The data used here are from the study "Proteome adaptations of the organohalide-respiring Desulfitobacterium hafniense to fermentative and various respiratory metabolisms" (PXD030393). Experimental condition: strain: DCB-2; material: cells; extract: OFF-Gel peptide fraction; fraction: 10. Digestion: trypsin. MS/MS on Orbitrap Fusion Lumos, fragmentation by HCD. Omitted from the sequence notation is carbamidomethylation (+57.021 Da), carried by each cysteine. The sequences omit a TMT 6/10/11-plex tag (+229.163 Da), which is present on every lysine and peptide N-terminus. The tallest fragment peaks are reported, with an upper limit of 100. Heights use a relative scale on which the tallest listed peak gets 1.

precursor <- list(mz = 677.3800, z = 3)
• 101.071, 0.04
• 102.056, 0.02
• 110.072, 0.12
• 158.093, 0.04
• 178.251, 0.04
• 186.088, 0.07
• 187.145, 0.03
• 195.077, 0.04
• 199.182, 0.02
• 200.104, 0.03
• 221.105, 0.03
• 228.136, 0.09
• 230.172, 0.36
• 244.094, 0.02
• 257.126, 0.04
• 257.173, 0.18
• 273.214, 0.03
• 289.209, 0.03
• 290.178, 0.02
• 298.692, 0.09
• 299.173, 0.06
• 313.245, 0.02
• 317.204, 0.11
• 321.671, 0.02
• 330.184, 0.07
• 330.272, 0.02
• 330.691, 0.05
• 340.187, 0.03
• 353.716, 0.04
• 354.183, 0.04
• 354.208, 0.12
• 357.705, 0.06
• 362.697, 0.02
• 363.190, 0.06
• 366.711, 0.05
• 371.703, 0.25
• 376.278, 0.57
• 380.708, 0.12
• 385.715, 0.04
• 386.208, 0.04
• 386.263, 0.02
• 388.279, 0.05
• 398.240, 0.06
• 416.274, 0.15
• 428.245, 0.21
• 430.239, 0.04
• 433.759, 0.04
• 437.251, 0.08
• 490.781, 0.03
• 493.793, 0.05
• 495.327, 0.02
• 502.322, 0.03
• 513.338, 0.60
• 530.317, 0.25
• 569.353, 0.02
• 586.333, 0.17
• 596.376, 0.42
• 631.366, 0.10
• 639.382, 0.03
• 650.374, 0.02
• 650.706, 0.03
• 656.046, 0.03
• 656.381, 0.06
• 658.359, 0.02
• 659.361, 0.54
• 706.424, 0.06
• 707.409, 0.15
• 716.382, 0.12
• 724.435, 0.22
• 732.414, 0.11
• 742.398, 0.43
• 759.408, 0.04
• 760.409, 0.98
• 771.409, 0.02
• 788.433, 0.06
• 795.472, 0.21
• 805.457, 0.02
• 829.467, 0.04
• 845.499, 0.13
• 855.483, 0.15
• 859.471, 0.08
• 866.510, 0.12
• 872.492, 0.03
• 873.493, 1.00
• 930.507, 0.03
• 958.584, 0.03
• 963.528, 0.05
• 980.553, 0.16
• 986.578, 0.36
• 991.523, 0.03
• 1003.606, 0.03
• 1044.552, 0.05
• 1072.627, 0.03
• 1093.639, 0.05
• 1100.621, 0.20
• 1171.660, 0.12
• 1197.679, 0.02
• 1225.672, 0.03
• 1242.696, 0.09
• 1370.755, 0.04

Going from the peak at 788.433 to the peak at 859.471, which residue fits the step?
Spacing 71.038 -> alanine (A), residue mass 71.037.

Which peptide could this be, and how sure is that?
SVNETLLNAAQM(+15.99)HK
Estimated confidence: 99%
Alternative assignments: none

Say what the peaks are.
{"101.071": "imm. Q", "102.056": "imm. E", "110.072": "imm. H", "158.093": "NA-CO internal", "186.088": "NA internal", "200.104": "AQ internal", "228.136": "LN internal", "230.172": "intact tag", "244.094": "NE internal", "257.126": "NAA internal", "257.173": "y2++", "289.209": "a1", "298.692": "y3-CH4SO++", "299.173": "LNA internal", "317.204": "b1", "330.691": "y3++", "376.278": "y1", "386.208": "y4-NH3++", "388.279": "a2", "398.240": "y5-CH4SO++", "416.274": "b2", "430.239": "y5++", "495.327": "y2-H2O", "502.322": "a3", "513.338": "y2", "530.317": "b3", "596.376": "y3-CH4SO", "631.366": "a4", "656.046": "p-CH4SO+++", "656.381": "p-CH4SO+++ isotope", "659.361": "b4", "724.435": "y4-CH4SO", "732.414": "a5", "742.398": "b5-H2O", "760.409": "b5", "771.409": "y4-NH3", "788.433": "y4", "795.472": "y5-CH4SO", "845.499": "a6", "855.483": "b6-H2O", "859.471": "y5", "866.510": "y6-CH4SO", "873.493": "b6", "930.507": "y6", "958.584": "a7", "980.553": "y7-CH4SO", "986.578": "b7", "1044.552": "y7", "1072.627": "a8", "1093.639": "y8-CH4SO", "1100.621": "b8", "1171.660": "b9", "1225.672": "b10-NH3", "1242.696": "b10", "1370.755": "b11"}

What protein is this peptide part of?
Nitrite and sulphite reductase 4Fe-4S region (Dhaf_3024, B8FZY6), residues 36 to 49.

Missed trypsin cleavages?
No.

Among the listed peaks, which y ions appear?
y1, y2, y3, y4, y5, y6 and y7.